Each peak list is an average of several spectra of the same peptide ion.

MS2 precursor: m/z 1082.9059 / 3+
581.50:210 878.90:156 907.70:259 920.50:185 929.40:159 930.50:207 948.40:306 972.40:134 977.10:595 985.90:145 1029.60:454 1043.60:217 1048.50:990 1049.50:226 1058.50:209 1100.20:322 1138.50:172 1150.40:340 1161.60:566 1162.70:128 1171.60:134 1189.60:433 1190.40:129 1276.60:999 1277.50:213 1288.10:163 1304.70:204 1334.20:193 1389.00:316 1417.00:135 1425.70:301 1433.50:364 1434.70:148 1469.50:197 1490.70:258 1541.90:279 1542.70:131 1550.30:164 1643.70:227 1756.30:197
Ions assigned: 1276.60 y11, 1048.50 y9, 977.10 b18-H2O^2+, 1161.60 y10, 1029.60 y18^2+, 1189.60 b11, 1433.50 b13, 1150.40 y20^2+, 1100.20 b20^2+, 948.40 b9, 1425.70 b26^2+, 1541.90 b28-H2O^2+, 907.70 y16^2+, 1490.70 y13, 1643.70 b15, 1049.50 y9 isotope, 1043.60 b19^2+, 1277.50 y11 isotope, 581.50 y10^2+ or y5, 1058.50 b10-H2O, 930.50 b9-H2O, 1304.70 b12, 1469.50 b27^2+, 920.50 b17-H2O^2+ or a9, 1288.10 y22^2+, 929.40 b17^2+, 878.90 b16^2+, 1434.70 b13 isotope, 985.90 b18^2+, 1417.00 y25^2+ or b26-H2O^2+, 972.40 y17^2+, 1171.60 b11-H2O, 1190.40 b11 isotope, 1162.70 y10 isotope
Peptide: LTEAGAEYIQIDEPILTLDLPQEILASYK
Conf.: 90%
Intensity explained: 89% | Cleavages seen: 13 of 28 | Protein's organism: Schizosaccharomyces pombe

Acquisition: Sample source (organism): Schizosaccharomyces pombe. Precursor fragmentation: CID. Expect fragment mass errors of up to 0.5 m/z.